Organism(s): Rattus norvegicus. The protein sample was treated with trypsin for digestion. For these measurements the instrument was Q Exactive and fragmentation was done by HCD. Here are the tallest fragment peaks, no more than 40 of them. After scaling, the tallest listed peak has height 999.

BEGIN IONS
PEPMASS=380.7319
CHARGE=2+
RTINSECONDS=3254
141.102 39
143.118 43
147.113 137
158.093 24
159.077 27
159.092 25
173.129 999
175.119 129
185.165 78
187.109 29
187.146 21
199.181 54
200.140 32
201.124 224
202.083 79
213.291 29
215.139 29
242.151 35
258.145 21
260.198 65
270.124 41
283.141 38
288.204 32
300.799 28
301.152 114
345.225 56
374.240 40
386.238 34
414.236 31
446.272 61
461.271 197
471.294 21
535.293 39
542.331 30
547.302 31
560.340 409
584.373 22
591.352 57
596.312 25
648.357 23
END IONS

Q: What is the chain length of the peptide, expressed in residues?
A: 7 amino acid residues.

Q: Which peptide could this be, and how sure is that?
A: SLVSNLK (0.98)

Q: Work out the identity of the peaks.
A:
  147.113 y1
  173.129 a2
  187.109 VS internal
  201.124 b2
  202.083 SN internal
  260.198 y2
  283.141 VSN-H2O internal
  301.152 VSN internal
  374.240 y3
  414.236 LVSN internal
  461.271 y4
  542.331 y5-H2O
  560.340 y5

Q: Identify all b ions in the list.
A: b2.

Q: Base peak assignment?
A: The ion a2 gives the peak at m/z 173.129; it corresponds to the first 2 residues (SL), charge 1+, minus CO.

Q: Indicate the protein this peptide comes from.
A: Interferon-induced protein 35 (Ifi35, F7FJL7), residues 65 to 71.

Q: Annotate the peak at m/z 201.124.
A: Peak m/z 201.124 -> b2: the first 2 residues (SL), charge 1+.